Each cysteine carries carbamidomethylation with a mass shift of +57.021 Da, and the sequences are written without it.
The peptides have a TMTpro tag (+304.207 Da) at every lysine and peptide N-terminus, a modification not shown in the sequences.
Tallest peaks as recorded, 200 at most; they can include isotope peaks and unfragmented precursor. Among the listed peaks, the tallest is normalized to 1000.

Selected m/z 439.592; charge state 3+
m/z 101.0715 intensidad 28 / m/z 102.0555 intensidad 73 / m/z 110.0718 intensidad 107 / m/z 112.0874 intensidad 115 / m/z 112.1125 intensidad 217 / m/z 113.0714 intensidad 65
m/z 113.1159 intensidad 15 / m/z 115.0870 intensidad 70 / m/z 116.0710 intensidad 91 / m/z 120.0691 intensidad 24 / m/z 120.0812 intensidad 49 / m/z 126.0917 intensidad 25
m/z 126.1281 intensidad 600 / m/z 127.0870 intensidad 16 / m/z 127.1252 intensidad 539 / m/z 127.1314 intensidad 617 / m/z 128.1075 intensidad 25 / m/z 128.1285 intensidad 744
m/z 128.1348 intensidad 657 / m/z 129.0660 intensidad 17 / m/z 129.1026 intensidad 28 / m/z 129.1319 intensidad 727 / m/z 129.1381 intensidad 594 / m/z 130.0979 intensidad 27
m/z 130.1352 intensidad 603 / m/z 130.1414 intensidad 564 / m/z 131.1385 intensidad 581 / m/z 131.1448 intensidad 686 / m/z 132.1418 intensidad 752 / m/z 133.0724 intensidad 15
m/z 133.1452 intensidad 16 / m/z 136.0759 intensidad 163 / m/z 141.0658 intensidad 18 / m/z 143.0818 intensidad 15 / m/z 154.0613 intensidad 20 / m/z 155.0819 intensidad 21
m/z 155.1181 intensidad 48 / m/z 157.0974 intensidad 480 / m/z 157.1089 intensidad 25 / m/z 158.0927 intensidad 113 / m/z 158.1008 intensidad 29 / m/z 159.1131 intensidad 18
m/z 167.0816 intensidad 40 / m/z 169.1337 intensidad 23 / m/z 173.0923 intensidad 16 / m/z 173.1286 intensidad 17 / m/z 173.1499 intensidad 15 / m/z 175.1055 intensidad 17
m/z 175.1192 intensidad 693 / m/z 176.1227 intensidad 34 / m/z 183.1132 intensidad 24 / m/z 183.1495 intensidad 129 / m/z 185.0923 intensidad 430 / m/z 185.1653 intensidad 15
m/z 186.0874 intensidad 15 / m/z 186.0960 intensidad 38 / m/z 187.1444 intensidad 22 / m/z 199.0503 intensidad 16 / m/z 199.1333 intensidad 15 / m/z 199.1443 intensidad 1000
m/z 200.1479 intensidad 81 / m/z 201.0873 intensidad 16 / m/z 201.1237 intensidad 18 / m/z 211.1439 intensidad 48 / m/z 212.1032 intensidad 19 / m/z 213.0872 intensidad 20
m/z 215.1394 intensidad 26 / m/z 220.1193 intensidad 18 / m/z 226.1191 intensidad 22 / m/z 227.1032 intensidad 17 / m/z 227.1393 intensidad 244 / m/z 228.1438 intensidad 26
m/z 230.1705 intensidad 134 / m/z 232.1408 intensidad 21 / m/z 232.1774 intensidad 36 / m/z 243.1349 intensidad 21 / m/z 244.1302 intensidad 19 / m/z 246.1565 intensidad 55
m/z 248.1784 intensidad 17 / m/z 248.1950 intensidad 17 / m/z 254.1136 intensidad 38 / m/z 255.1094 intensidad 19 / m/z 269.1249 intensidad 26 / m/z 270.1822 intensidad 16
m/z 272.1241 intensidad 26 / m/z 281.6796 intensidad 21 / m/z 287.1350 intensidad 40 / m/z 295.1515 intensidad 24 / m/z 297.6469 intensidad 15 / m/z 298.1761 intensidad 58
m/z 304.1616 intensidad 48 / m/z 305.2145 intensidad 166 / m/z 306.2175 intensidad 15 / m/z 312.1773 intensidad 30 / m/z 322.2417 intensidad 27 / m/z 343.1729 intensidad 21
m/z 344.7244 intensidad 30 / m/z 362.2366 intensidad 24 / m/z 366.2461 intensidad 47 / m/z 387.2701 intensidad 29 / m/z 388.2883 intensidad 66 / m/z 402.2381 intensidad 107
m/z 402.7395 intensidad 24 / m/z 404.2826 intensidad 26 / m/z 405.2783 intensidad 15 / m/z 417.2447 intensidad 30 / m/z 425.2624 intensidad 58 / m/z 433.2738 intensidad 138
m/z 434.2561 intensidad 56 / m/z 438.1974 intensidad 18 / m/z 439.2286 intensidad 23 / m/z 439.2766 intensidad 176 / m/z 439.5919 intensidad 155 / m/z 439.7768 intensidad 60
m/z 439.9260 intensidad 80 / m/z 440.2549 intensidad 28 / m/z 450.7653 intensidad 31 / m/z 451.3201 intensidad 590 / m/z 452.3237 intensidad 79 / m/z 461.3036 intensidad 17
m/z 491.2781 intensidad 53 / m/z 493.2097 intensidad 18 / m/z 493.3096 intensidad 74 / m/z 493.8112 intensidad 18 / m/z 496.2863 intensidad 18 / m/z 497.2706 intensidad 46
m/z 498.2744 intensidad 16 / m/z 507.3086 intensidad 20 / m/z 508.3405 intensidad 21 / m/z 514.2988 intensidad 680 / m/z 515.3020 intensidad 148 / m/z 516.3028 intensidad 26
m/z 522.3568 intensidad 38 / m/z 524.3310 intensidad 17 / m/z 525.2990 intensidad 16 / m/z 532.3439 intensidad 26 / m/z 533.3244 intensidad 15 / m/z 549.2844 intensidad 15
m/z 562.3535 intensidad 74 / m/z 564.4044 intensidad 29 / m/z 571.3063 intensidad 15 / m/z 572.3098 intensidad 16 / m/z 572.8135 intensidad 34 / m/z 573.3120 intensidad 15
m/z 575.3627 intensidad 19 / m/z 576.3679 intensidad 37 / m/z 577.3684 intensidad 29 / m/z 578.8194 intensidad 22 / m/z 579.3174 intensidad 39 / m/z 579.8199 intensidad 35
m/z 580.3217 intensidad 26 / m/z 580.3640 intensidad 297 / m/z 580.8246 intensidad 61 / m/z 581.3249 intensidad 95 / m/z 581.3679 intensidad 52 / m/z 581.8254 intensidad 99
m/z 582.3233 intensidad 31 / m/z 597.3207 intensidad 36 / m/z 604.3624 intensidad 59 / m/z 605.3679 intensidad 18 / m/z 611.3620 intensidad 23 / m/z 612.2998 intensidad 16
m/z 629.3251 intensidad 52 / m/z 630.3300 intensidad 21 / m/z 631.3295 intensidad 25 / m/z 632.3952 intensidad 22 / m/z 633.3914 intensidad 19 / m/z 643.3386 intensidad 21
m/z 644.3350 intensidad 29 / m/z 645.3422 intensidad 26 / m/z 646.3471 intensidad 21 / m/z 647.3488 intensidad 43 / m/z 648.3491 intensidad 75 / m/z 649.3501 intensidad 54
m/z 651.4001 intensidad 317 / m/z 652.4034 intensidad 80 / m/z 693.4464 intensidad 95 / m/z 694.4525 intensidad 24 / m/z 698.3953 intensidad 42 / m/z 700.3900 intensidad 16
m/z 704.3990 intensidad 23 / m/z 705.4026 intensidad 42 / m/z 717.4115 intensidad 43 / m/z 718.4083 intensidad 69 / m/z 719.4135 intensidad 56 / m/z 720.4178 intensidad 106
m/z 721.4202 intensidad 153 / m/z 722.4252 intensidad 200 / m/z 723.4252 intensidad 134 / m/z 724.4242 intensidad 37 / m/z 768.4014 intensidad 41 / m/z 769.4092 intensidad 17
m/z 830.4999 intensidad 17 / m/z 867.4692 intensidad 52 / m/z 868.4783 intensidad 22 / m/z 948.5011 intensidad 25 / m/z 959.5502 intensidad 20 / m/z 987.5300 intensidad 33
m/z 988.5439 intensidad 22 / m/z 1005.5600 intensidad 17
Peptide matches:
  QVRDPIER, probability 0.99
Calculated mass: 1315.7533 Da
Intensity explained: 54%
Bonds covered: 7 of 7
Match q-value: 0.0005
Precursor neutral mass: 1315.754 Da
Assignments:
101.0715,Imm-Q
102.0555,Imm-E
112.0874,Imm-R-NH3
126.1281,reporter
127.1252,reporter
127.1314,reporter
128.1285,reporter
128.1348,reporter
129.1319,reporter
129.1381,reporter
130.1352,reporter
130.1414,reporter
131.1385,reporter
131.1448,reporter
132.1418,reporter
133.1452,reporter
157.1089,y1-H2O
158.0927,y1-NH3
175.1192,y1
176.1227,y1 13C
287.1350,y2-NH3
304.1616,y2
305.2145,whole tag
306.2175,whole tag 13C
344.7244,b3²⁺
402.2381,b4²⁺
402.7395,b4²⁺ 13C
405.2783,a1
417.2447,y3
433.2738,b1
439.5919,parent³⁺
439.9260,parent³⁺ 13C
450.7653,b5²⁺
496.2863,y4-H2O
497.2706,y4-NH3
498.2744,y4-NH3 13C
507.3086,b6²⁺
514.2988,y4
515.3020,y4 13C
516.3028,y4 13C2
532.3439,b2
612.2998,y5-NH3
629.3251,y5
630.3300,y5 13C
768.4014,y6-NH3
769.4092,y6-NH3 13C
867.4692,y7-NH3
868.4783,y7-NH3 13C

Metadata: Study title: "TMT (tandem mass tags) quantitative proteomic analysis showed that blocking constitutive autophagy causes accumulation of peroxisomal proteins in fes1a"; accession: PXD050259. The origin of the sample is Arabidopsis thaliana. The study asks how autophagy contributes to acquired thermotolerance in Arabidopsis lacking the HSP70 co-chaperone FES1a. atg7 and atg7 fes1a seedlings were heat-acclimated, exposed to lethal heat stress and allowed to recover for 24 h, with unstressed seedlings as controls, in three biological replicates. Proteomes were compared by TMT quantitative proteomics. The sample: material: seedlings; medium: MS solid medium. The protease here was trypsin. For these measurements the instrument was Q Exactive HF and fragmentation was done by HCD.